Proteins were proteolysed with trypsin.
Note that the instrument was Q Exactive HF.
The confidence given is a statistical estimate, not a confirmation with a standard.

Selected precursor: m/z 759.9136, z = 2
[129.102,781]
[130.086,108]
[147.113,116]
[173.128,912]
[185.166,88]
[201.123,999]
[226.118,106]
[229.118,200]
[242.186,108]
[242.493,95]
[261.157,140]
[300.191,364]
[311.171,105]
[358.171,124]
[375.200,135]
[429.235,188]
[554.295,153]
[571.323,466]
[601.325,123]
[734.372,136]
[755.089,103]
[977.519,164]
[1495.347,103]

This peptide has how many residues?
Residue count: 13.

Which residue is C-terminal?
That is lysine (K).

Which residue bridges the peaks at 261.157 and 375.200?
Taking the difference yields 114.043, in agreement with asparagine (N), residue mass 114.043.

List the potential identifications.
SLVEIKDYPVNNK
ID confidence: near certain

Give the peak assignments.
129.102 = y1-18, 130.086 = y1-17, 147.113 = y1, 173.128 = a2, 201.123 = b2, 229.118 = int. VE, 242.186 = int. IK, 261.157 = y2, 300.191 = b3, 311.171 = int. PVN, 358.171 = y3-17, 375.200 = y3, 429.235 = b4, 554.295 = y5-17, 571.323 = y5, 601.325 = y10-18^2, 977.519 = y8

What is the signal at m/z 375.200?
m/z 375.200 = y3; the last 3 residues (NNK), charge 1+.

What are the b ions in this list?
b2, b3 and b4.

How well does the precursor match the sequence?
By calculation the m/z is 759.9118, which means an error of +2.4 ppm.

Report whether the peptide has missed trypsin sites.
1, on the C-terminal side of K6.